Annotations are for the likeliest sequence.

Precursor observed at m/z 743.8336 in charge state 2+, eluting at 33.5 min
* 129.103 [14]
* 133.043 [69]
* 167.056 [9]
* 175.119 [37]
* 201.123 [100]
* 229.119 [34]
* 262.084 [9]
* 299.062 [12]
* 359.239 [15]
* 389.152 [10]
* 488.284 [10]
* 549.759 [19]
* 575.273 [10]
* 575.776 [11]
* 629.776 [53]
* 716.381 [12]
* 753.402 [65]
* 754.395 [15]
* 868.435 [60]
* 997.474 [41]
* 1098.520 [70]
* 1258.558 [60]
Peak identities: y1 (175.119) | y3 (359.239) | y4 (488.284) | y6 (753.402) | y7 (868.435) | y8 (997.474) | y9 (1098.520) | y9^2+ (549.759) | y10 (1258.558) | y10^2+ (629.776) | b2 (229.119) | b3 (389.152) | a2 (201.123) | int C[Carbamidomethyl]T (262.084) | Imm-C(cam) (133.043)
Possible sequences: {"DIC[Carbamidomethyl]TEDHQELAR": 0.99}
Modifications: carbamidomethylation on C3; Theoretical neutral mass: 1485.6518 Da; Mass error: +0.6 ppm; Bond coverage: 8 of 11; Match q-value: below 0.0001; Observed mass: 1485.653 Da; Residues the ladder does not order: D1-I2, H7-Q8, L10-A11

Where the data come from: The sample comes from Solanum lycopersicum. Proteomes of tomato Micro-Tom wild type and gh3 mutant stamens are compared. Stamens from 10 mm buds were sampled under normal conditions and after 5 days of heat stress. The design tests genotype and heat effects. Sample conditions: strain: Micro-Tom; material: stamens from 10 mm floral buds. Enzyme used for proteolysis: trypsin. The instrument was Q Exactive.